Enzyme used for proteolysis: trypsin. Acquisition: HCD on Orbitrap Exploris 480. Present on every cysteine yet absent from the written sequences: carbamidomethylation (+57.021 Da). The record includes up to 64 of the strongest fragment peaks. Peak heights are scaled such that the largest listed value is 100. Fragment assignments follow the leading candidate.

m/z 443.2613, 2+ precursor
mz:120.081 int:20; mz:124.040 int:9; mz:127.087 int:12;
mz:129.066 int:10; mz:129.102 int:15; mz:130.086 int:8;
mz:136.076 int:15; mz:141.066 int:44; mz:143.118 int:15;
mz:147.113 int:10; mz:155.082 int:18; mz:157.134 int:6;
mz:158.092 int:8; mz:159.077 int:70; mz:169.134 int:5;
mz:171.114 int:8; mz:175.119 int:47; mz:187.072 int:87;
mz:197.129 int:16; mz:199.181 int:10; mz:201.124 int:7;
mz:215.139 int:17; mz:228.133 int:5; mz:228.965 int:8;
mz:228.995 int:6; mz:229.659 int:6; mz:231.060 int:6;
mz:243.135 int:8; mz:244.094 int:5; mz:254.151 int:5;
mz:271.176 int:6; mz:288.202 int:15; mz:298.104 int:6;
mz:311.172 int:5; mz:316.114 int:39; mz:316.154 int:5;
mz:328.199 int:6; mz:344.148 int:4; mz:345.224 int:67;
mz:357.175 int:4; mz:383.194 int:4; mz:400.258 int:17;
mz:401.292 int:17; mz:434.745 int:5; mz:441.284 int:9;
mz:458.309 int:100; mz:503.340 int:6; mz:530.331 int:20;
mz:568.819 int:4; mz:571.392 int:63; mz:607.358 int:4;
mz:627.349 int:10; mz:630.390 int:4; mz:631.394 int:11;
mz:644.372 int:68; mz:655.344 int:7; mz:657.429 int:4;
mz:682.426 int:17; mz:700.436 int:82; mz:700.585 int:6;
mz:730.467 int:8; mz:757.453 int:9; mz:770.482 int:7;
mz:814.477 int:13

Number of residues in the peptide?
Its length is 8 residues.

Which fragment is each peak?
175.119 (y_1 +R), 288.202 (y_2 +L), 401.292 (y_3 +I), 530.331 (y_4 +E), 644.372 (y_5 +N), 757.453 (y_6 +L), 814.477 (y_7 +G), 129.066 (b_2 +AG), 158.092 (y_1-NH3), 271.176 (y_2-NH3), 627.349 (y_5-NH3), 434.745 (precursor-NH3++)

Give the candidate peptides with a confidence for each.
AGLNEILR
Estimated confidence: 0.99
Alternatives: none